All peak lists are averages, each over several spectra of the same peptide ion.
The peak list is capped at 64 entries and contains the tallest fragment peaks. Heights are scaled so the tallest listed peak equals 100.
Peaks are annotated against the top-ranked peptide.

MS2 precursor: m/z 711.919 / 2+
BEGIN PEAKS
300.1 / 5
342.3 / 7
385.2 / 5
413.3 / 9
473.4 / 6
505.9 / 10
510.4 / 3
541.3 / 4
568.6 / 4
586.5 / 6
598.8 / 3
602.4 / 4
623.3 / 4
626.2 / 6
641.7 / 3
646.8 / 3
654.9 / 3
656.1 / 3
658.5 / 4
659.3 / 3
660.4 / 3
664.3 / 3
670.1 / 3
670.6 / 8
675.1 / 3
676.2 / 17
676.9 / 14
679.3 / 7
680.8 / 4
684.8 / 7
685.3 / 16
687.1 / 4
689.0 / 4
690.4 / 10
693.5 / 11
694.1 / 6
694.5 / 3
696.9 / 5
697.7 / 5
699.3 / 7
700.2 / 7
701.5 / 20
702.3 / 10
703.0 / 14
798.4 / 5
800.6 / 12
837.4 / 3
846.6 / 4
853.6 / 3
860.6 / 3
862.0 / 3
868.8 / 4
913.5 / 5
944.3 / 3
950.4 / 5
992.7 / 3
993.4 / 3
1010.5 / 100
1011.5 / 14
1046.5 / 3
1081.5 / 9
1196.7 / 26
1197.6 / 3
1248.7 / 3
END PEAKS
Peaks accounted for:
473.4  y4
586.5  y5
701.5  y6
800.6  y7
1010.5  y9
505.9  y9^2
1196.7  y11
413.3  b4
510.4  b5
992.7  y9-18
703.0  prec-18^2
1011.5  y9+i
1197.6  y11+i
Interpretation: ILDAPIVDLNALR
Confidence: high, 99%
Also possible: none close
Modified residues: none
Elemental formula: C64H111N17O19
Calculated mass: 1421.8242 Da
Share of listed intensity explained: 46%
Stretches of unproven order: D3-A4, N10-R13

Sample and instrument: The sample is from Schizosaccharomyces pombe. The method of fragmentation was CID. The fragment scans are low resolution (about ±0.5 m/z).